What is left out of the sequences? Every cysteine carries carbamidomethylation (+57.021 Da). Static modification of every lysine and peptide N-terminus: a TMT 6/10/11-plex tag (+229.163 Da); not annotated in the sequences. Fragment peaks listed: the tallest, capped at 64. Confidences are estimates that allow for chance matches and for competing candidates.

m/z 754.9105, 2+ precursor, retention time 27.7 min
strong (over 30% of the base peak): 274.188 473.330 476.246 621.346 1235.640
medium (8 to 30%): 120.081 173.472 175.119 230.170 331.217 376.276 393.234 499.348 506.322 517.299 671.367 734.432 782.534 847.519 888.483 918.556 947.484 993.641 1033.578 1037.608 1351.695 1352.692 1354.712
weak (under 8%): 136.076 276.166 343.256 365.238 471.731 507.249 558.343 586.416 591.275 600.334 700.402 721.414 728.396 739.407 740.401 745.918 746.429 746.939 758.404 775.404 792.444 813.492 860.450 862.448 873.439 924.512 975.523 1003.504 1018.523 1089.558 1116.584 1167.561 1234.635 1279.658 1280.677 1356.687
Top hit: YLDLIAN(deam)SDVR [99%]
Modifications: deamidation on N7; Elemental formula: C64[13C]4H110N15[15N]O22; Calculated mass: 1507.8085 Da; Share of listed intensity explained: 57%; Backbone bonds with an ion: 9 of 10; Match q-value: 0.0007; Species: Chlamydomonas reinhardtii; Observed mass: 1507.806 Da
Peak identities:
136.076,imm(Y)
175.119,y(1)
230.170,whole tag
274.188,y(2)
365.238,a(1)
393.234,b(1)
476.246,y(4)
506.322,b(2)
591.275,y(5)
621.346,b(3)
734.432,b(4)
745.918,p-H2O++
775.404,y(7)
847.519,b(5)
888.483,y(8)
918.556,b(6)
1003.504,y(9)
1033.578,b(7)
1116.584,y(10)
1235.640,b(9)

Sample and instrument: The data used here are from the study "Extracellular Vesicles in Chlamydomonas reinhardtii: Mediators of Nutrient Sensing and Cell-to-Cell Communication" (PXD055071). Sample organism: Chlamydomonas reinhardtii. Enzymatic digestion was performed using trypsin. Data were collected with HCD fragmentation on Orbitrap Fusion.